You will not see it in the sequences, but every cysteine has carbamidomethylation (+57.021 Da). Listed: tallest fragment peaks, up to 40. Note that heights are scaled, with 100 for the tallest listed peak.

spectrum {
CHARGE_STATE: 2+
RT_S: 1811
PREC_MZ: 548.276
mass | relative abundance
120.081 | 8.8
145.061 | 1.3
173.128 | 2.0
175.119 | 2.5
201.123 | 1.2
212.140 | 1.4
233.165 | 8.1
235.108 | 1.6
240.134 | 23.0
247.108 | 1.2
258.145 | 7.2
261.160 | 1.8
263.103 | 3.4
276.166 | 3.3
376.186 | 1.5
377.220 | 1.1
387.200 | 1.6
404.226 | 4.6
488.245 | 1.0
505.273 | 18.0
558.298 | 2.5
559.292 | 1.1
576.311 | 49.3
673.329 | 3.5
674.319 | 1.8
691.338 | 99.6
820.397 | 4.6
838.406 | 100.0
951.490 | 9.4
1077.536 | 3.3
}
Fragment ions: y7 at 838.406, y6 at 691.338, y5 at 576.311, b3-H2O at 240.134, y4 at 505.273, y8 at 951.490, imm(F) at 120.081, int(LF-CO) at 233.165, b3 at 258.145, y3 at 404.226, y6-H2O at 673.329, int(FD) at 263.103, y2 at 276.166, y5-H2O at 558.298, y1 at 175.119, int(SL-CO) at 173.128, b7-H2O at 674.319, int(LF) at 261.160, b4-H2O at 387.200, int(FD-CO) at 235.108, int(LFD) at 376.186, b2 at 145.061, int(SL) at 201.123, y4-NH3 at 488.245
Best candidate: GSLFDATQTR
Confidence: very strong
Molecular formula: C46H74N14O17
Explained intensity: 97%
Cleavages seen: 8 of 9
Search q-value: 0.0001
Order taken from the database: G1-S2

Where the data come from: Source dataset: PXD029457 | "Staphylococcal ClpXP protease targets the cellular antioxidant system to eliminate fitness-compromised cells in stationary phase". The specimen is from Staphylococcus aureus. For digestion, trypsin was used. Spectrometer: Orbitrap Fusion Lumos.